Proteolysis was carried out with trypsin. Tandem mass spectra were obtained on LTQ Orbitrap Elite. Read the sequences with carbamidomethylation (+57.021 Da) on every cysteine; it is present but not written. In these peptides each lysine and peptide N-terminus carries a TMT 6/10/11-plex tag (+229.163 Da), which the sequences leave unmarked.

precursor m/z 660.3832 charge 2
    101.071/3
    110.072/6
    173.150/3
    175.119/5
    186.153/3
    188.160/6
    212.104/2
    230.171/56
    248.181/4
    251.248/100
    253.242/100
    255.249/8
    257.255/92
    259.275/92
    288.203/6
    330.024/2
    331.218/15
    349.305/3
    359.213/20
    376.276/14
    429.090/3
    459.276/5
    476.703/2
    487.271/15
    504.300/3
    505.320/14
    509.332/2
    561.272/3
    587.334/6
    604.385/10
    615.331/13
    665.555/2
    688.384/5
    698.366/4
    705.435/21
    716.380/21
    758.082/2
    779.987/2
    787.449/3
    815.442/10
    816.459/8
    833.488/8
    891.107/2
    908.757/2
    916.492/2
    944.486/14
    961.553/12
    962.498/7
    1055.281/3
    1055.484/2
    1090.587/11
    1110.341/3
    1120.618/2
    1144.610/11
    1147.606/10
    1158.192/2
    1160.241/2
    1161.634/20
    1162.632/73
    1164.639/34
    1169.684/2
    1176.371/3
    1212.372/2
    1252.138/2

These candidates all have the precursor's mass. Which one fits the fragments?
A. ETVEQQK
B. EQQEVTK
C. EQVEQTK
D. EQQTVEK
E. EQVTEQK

EQQTVEK, option D.

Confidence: 0.99
Fragment annotation: y(1) 376.276, y(2) 505.320, y(3) 604.385, y(4) 705.435, y(5) 833.488, y(6) 961.553, b(1) 359.213, b(2) 487.271, b(3) 615.331, b(4) 716.380, b(5) 815.442, b(6) 944.486, b(4)-H2O 698.366, a(1) 331.218, a(2) 459.276, a(3) 587.334, a(4) 688.384, a(5) 787.449, a(6) 916.492, immonium Q 101.071, whole tag 230.171